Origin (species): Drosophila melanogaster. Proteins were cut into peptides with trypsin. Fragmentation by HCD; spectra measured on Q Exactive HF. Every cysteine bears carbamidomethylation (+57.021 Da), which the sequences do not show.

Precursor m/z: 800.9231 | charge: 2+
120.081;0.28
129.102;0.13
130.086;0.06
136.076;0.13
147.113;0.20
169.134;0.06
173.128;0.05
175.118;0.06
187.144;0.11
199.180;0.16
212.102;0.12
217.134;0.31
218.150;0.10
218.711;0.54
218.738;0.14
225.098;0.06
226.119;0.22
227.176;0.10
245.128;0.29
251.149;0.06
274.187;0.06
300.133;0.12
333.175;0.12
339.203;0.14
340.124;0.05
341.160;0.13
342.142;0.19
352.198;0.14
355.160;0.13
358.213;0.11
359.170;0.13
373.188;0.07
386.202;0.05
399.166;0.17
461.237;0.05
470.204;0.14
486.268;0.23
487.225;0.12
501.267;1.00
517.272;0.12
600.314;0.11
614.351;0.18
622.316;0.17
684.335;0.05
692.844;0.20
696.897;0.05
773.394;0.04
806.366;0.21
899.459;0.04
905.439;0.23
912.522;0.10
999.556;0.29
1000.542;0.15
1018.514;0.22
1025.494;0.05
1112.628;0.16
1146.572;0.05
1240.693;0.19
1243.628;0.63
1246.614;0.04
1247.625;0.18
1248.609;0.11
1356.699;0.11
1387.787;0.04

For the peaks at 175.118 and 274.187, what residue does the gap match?
The step is 99.069; valine (V) has residue mass 99.068 and matches it.

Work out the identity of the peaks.
y1 (175.118), y2 (274.187), y4 (517.272), y7 (806.366), y8 (905.439), y9 (1018.514), y10 (1146.572), y11 (1243.628), y11++ (622.316), y12 (1356.699), b2 (245.128), b3 (358.213), y3-NH3 (386.202), a2 (217.134), int. LPQ (339.203), imm(F) (120.081)

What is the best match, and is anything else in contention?
* FPLPQLVSSDNEVR: 0.99